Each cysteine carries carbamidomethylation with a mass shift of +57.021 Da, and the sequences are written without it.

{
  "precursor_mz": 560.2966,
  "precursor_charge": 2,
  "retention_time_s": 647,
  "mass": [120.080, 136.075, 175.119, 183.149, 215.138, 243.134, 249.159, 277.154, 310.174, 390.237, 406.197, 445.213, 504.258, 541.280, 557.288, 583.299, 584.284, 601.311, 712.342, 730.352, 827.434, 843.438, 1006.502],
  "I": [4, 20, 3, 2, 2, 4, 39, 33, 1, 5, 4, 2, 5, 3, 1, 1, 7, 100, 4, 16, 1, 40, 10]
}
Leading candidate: IYLEPPTMR
Confidence in the match: firm, 99%
Mods: none; Calculated monoisotopic mass: 1118.5794 Da; Precursor mass error: -0.7 ppm; Explained intensity: 96%; Cleavages seen: 6 of 8; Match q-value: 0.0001; Neutral mass: 1118.579 Da; Stretches of unproven order: P6-M8
Matched peaks:
ion	m/z
y1 +R	175.119
y4 +PTM	504.258
y5 +P	601.311
y6 +E	730.352
y7 +L	843.438
y8 +Y	1006.502
b2 +IY	277.154
b3 +L	390.237
y5-H2O	583.299
y5-NH3	584.284
y6-H2O	712.342
a2	249.159
internal-LE-CO	215.138
internal-LE	243.134
internal-YLE	406.197
Imm-Y	136.075

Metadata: Digested with trypsin. Data were collected on Orbitrap Fusion Lumos.